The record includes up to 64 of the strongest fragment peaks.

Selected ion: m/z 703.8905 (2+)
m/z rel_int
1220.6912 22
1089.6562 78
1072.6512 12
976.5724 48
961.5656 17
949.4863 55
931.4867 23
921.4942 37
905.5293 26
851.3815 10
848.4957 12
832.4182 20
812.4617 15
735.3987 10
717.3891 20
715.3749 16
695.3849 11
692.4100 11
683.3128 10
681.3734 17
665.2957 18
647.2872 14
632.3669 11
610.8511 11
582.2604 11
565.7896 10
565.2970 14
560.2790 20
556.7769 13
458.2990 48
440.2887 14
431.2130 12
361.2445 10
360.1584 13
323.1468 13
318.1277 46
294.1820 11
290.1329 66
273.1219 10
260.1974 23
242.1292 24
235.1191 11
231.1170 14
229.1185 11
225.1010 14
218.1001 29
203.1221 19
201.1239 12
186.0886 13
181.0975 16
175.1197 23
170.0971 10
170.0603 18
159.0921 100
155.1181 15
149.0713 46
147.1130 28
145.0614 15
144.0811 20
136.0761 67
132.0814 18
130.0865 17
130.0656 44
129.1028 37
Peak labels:
- 147.1130: y1
- 260.1974: y2
- 361.2445: y3
- 458.2990: y4
- 692.4100: y6
- 905.5293: y8
- 976.5724: y9
- 1089.6562: y10
- 1220.6912: y11
- 610.8511: y11²⁺
- 318.1277: b2
- 431.2130: b3
- 715.3749: b6
- 949.4863: b8
- 129.1028: y1-H2O
- 130.0865: y1-NH3
- 440.2887: y4-H2O
- 565.2970: b10-H2O²⁺
- 565.7896: b10-NH3²⁺
- 290.1329: a2
- 921.4942: a8
- 695.3849: precursor-NH3²⁺
- 235.1191: internal PH
- 159.0921: imm(W)
ID: WMLAGRPHPTLK (0.99)
Molecular formula: C65H103N19O14S | Calculated monoisotopic mass: 1405.7653 Da | Precursor mass error: +0.8 ppm | Explained intensity: 51% | Backbone bonds with an ion: 9 of 11 | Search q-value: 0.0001 | Protein match: Acetyl-CoA carboxylase 2 (ACACB, O00763) | Neutral mass: 1405.766 Da

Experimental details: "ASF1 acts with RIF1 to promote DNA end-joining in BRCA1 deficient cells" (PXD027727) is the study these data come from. The sample was prepared from Homo sapiens. Sample conditions: strain: HEK293T; material: cells; genotype: SFB tag knock-in at endogenous RIF1 N-terminus; treatment: bait: SFB-RIF1; extract: soluble fraction, tandem affinity purification. Proteins were proteolysed with trypsin. Fragment spectra were generated by HCD and measured on Q Exactive HF.